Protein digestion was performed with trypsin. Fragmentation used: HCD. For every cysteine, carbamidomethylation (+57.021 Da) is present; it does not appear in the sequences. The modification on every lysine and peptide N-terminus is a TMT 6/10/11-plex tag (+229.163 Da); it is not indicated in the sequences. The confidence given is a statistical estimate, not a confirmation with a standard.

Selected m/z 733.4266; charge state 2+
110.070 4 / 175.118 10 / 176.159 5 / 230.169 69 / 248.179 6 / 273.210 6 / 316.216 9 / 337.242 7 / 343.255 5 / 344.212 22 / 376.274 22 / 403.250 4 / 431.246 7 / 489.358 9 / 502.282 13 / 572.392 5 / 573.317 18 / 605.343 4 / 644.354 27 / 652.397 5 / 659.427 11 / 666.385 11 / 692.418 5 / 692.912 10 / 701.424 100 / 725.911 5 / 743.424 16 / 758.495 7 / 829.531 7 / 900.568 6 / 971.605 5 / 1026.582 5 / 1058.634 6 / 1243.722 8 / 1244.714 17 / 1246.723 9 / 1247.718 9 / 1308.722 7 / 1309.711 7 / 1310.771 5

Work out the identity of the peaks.
230.169 whole tag; 316.216 a1; 344.212 b1; 376.274 y1; 403.250 a2; 431.246 b2; 489.358 y2; 502.282 b3; 572.392 y3-CH4SO; 573.317 b4; 644.354 b5; 659.427 y4-CH4SO; 701.424 precursor-CH4SO^2; 743.424 b6; 758.495 y5-CH4SO; 829.531 y6-CH4SO; 900.568 y7-CH4SO; 971.605 y8-CH4SO; 1026.582 b9-CH4SO; 1058.634 y9-CH4SO

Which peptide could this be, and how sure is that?
NSAAAVSM(ox)LK, secure, 99%

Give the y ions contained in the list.
y1 and y2.

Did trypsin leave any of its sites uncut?
None present.